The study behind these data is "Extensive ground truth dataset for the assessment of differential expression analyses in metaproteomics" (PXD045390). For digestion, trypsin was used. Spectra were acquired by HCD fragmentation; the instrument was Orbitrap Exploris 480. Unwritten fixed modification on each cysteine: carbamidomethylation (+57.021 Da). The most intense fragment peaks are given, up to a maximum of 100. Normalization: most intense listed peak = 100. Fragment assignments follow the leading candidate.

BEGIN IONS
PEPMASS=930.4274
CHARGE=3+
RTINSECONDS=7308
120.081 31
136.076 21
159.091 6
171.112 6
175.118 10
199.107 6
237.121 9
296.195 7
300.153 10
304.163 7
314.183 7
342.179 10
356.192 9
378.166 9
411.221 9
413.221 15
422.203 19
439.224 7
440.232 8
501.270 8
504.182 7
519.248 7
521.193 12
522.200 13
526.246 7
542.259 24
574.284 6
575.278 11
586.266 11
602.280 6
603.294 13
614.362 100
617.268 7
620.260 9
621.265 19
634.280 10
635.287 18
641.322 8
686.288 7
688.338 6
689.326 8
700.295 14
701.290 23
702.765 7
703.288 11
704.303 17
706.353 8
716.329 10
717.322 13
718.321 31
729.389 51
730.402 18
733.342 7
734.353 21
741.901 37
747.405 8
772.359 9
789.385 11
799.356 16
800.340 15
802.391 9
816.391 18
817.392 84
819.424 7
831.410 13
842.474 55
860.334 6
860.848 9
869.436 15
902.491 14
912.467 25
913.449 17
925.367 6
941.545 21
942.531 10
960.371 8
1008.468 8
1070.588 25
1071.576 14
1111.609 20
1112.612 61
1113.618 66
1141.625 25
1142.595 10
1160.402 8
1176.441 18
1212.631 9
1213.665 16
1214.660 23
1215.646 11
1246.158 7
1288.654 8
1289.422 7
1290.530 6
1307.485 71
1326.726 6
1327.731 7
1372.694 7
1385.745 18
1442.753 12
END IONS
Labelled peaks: 175.118 [y1 +R], 614.362 [y5], 729.389 [y6 +D], 842.474 [y7 +L], 941.545 [y8 +V], 1070.588 [y9 +E], 1141.625 [y10 +A], 1385.745 [y12 +PF], 741.901 [y13 2+ +P], 960.371 [b9], 1176.441 [b11 +SE], 1307.485 [b12 +M], 702.765 [b13 2+ +P], 356.192 [y6-H2O 2+], 300.153 [int AEV], 342.179 [int PPF], 413.221 [int PPFA], 542.259 [int PPFAE], 120.081 [F immonium]
Assignment: FDGDTDTHASEMPPFAEVLDPLQTR (90%)
Theoretical neutral mass: 2788.2650 Da
Explained intensity: 33%
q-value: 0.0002
Source protein: Cbb3-type cytochrome c oxidase subunit FixPc (fixPc, P72287)
Residues the ladder does not order: F1-A9, S10-E11, P14-F15, P21-T24